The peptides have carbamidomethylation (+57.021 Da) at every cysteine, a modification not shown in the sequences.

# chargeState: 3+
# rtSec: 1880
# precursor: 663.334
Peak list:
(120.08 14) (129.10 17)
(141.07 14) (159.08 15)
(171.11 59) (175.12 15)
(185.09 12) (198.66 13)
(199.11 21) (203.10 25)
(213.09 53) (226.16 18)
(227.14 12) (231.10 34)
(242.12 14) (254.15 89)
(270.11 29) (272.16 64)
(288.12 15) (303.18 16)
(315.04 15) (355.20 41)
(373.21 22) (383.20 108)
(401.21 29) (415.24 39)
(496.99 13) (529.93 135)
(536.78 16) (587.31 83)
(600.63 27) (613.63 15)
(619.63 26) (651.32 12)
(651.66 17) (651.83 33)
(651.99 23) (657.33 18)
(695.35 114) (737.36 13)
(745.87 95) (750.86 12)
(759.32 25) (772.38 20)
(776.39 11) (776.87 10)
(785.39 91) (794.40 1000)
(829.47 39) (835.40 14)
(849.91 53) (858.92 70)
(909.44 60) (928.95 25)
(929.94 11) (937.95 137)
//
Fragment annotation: y7 (829.47); y7++ (415.24); y9++ +QD (536.78); y10++ +T (587.31); y11++ +E (651.83); y12++ +S (695.35); y13++ +T (745.87); y14++ +P (794.40); y15++ +E (858.92); y16++ +T (909.44); y17++ +G (937.95); b2 +LG (171.11); b3 +T (272.16); b4 +E (401.21); y13-NH3++ (737.36); y14-H2O++ (785.39); y15-H2O++ (849.91); y17-H2O++ (928.95); b3-H2O (254.15); b4-H2O (383.20); precursor-H2O+++ (657.33); TE-CO internal (203.10); TE-H2O internal (213.09); TE internal (231.10)
Leading candidate: LGTEPTSETQDELQ[+0.9840]RLLG
Conf.: 80%
Could also be: LGTEPTSETQ[+0.9840]DELQRLLG (prob. 5%)
Protein: Nuclear valosin-containing protein-like (NVL, O15381)
Protein positions: 516-533
Precursor neutral mass: 1986.980 Da

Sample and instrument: Sample species: Homo sapiens. Fragmentation used: HCD.